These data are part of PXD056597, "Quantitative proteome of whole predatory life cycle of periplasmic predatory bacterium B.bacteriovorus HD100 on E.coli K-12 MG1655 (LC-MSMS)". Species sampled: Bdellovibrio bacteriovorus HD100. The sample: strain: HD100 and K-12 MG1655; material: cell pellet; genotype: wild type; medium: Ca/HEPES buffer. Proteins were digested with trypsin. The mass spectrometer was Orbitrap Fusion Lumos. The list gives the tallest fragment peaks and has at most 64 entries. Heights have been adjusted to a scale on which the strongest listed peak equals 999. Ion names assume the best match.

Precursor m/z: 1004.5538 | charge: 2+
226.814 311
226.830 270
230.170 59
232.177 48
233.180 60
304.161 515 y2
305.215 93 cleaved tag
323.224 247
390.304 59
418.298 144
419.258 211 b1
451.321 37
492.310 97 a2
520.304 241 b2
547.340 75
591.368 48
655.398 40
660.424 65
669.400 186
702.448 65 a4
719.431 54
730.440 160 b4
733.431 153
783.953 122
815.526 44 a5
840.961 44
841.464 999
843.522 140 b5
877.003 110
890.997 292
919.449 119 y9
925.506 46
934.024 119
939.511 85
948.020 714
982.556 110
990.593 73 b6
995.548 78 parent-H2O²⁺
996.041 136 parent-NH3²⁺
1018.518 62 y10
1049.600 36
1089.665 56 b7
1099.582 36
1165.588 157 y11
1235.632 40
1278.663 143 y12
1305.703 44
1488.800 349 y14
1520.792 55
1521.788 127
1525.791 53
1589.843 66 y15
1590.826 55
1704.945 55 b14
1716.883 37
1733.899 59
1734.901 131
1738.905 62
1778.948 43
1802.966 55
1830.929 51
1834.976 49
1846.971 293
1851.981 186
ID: [TMTpro]-NTPIIFVSGAATIDER - high, 90%
Modifications: a TMTpro tag on the N-terminus
Chemical formula: C83[13C]7H147N21[15N]2O28
Calculated monoisotopic mass: 2007.0961 Da
Error: -1.5 ppm
Share of listed intensity explained: 33%
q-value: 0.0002
From protein: Two-component response regulator (Bd0233, Q6MR66)